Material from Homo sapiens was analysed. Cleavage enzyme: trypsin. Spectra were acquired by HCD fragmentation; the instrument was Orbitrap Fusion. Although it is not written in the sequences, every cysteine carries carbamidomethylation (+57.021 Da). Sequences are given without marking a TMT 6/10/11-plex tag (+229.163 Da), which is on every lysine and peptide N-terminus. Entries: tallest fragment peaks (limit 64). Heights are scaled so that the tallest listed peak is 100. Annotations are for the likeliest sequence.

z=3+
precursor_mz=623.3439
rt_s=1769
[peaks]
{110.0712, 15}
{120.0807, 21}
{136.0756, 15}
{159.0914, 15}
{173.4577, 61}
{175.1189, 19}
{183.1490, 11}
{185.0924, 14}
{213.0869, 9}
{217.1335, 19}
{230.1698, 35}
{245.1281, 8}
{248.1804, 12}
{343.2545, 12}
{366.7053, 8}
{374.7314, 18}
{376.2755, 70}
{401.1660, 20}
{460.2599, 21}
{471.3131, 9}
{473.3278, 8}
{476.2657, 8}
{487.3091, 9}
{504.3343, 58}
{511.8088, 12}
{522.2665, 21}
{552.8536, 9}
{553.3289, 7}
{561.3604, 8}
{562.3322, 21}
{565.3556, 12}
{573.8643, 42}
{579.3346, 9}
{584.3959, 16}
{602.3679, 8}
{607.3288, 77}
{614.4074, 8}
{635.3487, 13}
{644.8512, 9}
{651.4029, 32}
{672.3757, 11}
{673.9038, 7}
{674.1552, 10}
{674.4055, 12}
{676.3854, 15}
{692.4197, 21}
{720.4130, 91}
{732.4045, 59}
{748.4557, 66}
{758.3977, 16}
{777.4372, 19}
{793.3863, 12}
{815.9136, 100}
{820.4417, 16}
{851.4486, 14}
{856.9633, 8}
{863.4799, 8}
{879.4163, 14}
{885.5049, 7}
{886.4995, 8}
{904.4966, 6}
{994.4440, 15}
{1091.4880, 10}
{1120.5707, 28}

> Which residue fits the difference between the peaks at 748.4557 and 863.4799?
Observed difference: 115.0242. Matching residue: aspartate (D). Residue mass: 115.0269.

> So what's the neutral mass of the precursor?
It comes to 1867.010 Da, via (m/z − 1.00728) × 3.

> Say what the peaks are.
ion	m/z
y(1)+	376.2755
y(2)+	504.3343
y(3)+	651.4029
y(4)+	748.4557
y(4)++	374.7314
y(5)+	863.4799
b(2)+	460.2599
b(3)+	607.3288
b(4)+	720.4130
b(6)+	904.4966
b(8)+	1120.5707
y(2)-NH3+	487.3091
a(3)+	579.3346
a(4)+	692.4197
internal PSTD	401.1660
imm F	120.0807
whole tag	230.1698

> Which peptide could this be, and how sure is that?
  TEFIPSTDPFQK, probability 99%

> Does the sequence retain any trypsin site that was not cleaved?
Count: 0.